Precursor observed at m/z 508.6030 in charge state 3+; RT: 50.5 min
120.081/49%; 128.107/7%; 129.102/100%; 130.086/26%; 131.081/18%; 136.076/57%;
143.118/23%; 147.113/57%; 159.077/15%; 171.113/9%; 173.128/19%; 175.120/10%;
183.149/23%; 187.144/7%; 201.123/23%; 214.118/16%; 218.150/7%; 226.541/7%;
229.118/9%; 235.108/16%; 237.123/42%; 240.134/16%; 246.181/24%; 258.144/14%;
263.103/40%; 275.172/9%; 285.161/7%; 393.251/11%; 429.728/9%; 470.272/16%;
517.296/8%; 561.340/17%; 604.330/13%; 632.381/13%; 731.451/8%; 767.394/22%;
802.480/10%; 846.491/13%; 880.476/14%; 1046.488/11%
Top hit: ASLDEKIYSLEQK (confident)
Mods: none
Elemental formula: C67H110N16O24
Monoisotopic mass: 1522.7879 Da
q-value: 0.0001
Protein match: Glycosyl hydrolase-like 10 domain-containing protein (Ferpe_1019, H9UC85)
Species: Fervidobacterium pennivorans
Measured neutral mass: 1522.787 Da
Order not shown by the fragments: A1-S2, L3-K6, L10-E11
Fragment assignments:
m/z 129.102: y1-H2O
m/z 130.086: y1-NH3
m/z 131.081: a2
m/z 136.076: imm Y
m/z 147.113: y1
m/z 159.077: b2
m/z 258.144: y2-NH3
m/z 275.172: y2
m/z 517.296: y4
m/z 604.330: y5
m/z 767.394: y6
m/z 880.476: y7

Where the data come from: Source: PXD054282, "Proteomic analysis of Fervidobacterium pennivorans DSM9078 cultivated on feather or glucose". Organism(s): Fervidobacterium pennivorans DSM 9078. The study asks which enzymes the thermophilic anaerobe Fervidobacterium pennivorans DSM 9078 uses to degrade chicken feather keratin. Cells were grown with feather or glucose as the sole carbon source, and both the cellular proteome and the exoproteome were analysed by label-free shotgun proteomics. Proteins were extracted by bead-beating, briefly run into SDS-PAGE as a single band, alkylated and digested with trypsin. Peptides were analysed on an Orbitrap Exploris 480 in data-dependent mode and quantified by spectral counting. Sample conditions: strain: DSM 9078; genome: CP003260. For digestion, trypsin was used. MS instrument: Orbitrap Exploris 480.